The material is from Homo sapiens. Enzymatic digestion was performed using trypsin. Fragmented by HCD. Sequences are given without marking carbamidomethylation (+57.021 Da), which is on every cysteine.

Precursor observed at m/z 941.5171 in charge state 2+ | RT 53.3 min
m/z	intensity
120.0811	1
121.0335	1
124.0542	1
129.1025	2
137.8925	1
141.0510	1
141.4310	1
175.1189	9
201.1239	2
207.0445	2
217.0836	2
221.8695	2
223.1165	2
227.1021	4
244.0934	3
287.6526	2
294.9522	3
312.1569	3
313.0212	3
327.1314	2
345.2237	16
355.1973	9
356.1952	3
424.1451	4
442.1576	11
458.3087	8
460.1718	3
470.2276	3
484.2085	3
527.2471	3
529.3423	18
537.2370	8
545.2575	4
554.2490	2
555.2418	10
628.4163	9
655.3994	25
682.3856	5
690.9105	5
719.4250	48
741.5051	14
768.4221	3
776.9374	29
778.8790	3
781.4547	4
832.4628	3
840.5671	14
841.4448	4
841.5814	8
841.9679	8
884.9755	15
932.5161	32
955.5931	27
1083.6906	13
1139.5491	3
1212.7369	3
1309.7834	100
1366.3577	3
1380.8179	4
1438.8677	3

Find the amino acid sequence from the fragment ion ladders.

The precursor, m/z 941.5171 with charge state 2+, has neutral mass 1881.020 Da.

With water plus a proton (19.018) as the starting point, the y ladder from the C-terminus reads:
y1 175.1189: +156.1011 = R
y3 345.2237: +170.1048 = a gap, perhaps A + V, or G + L/I
y4 458.3087: +113.0850 = L/I
y5 529.3423: +71.0336 = A
y6 628.4163: +99.0740 = V
y7 741.5051: +113.0888 = L/I
y8 840.5671: +99.0620 = V
y9 955.5931: +115.0260 = D
y10 1083.6906: +128.0975 = K
y11 1212.7369: +129.0463 = E
y12 1309.7834: +97.0465 = P
y13 1380.8179: +71.0345 = A
Step from the final y ion to the whole peptide (MH+): 501.21 = a gap of unknown composition

Partial sequence: <gap 501.21>APEKDVLVAL<gap 170.1048>R. L = Leu or Ile.

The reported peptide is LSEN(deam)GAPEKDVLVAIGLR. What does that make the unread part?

Gap 501.21 -> LSEN(deam)G (501.207)
Gap 170.1048 -> GL (170.106)
The whole peptide comes to 1881.021 Da, against 1881.020 measured.

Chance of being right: 99%
Matched peaks:
175.1189: y1+
345.2237: y3+
458.3087: y4+
529.3423: y5+
628.4163: y6+
741.5051: y7+
840.5671: y8+
955.5931: y9+
1083.6906: y10+
1212.7369: y11+
1309.7834: y12+
655.3994: y12++
1380.8179: y13+
690.9105: y13++
719.4250: y14++
776.9374: y15++
884.9755: y17++
201.1239: b2+
768.4221: y15-NH3++
832.4628: y16-H2O++
312.1569: b3-H2O+
484.2085: b5-H2O+
555.2418: b6-H2O+
932.5161: p-H2O++
217.0836: int. SE
227.1021: int. PE
244.0934: int. N(deam)GA
355.1973: int. PEK
470.2276: int. PEKD